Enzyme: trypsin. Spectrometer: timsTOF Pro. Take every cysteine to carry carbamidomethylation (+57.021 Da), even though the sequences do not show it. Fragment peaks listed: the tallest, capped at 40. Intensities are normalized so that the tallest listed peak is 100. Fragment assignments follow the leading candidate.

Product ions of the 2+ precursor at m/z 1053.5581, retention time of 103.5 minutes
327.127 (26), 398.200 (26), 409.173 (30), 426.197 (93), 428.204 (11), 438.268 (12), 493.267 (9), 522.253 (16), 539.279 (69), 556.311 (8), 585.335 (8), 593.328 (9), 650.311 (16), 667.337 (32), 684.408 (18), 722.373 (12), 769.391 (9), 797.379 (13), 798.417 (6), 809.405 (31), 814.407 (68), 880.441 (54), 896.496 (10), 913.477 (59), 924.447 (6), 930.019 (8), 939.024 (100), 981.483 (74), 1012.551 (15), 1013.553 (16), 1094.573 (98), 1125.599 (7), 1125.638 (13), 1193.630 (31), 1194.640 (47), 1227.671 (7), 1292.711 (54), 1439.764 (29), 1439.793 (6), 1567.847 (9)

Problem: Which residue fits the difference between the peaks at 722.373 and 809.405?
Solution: The match is serine (S): gap 87.032, residue mass 87.032.

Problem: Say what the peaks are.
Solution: y5 = 593.328, y6 = 722.373, y7 = 809.405, y8 = 880.441, y9 = 981.483, y10 = 1094.573, y11 = 1193.630, y12 = 1292.711, y13 = 1439.764, y14 = 1567.847, y17²⁺ = 939.024, b3 = 327.127, b4 = 426.197, b5 = 539.279, b6 = 667.337, b7 = 814.407, b8 = 913.477, b9 = 1012.551, b10 = 1125.638, y17-H2O²⁺ = 930.019, b4-NH3 = 409.173, b5-NH3 = 522.253, b6-NH3 = 650.311, b7-NH3 = 797.379, a4 = 398.200, internal PVIQ = 438.268, internal PVIQF = 585.335, internal PVIQFV = 684.408, b9 iso1 = 1013.553

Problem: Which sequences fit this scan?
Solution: DNPVIQFVVITASEFEGLK (99%)

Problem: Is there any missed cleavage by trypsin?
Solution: No missed cleavages.

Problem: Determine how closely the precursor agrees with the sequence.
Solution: The error is -1.3 ppm, given a calculated m/z of 1053.5595.

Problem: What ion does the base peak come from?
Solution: m/z 939.024, ion y17²⁺, the last 17 residues (PVIQFVVITASEFEGLK), charge 2+.